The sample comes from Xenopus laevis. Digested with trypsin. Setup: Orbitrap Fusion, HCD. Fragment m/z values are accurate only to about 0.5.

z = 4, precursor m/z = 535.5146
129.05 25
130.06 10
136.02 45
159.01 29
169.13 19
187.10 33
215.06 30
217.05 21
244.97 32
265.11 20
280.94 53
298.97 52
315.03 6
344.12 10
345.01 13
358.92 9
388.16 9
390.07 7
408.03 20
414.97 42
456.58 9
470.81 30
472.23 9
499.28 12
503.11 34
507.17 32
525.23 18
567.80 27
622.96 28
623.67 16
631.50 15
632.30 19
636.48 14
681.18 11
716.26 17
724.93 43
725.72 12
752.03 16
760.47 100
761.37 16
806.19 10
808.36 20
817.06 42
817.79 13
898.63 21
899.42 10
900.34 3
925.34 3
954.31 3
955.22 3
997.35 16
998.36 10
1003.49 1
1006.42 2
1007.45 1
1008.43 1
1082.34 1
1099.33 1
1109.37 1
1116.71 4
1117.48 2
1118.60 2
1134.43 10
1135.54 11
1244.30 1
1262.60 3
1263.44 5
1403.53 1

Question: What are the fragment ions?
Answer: 525.23 = y5, 681.18 = y6 +R, 499.28 = y9++ +TNT, 1134.43 = y10 +H, 567.80 = y10++, 1262.60 = y11 +Q, 632.30 = y11++, 724.93 = y12++ +W, 760.47 = y13++ +A, 817.06 = y14++ +L, 898.63 = y15++ +Y, 215.06 = b2 +VD, 344.12 = b3 +E, 507.17 = b4 +Y, 503.11 = b8++, 925.34 = b15++, 129.05 = y1-H2O, 217.05 = y2-NH3, 1116.71 = y10-H2O, 187.10 = a2, 997.35 = y9 or b17++, 136.02 = immonium Y, 159.01 = immonium W

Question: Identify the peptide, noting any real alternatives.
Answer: VDEYLAWQHTNTRPHGSK [99%]

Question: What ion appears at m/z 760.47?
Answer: For m/z 760.47, the assignment is y13++: the last 13 residues (AWQHTNTRPHGSK), charge 2+.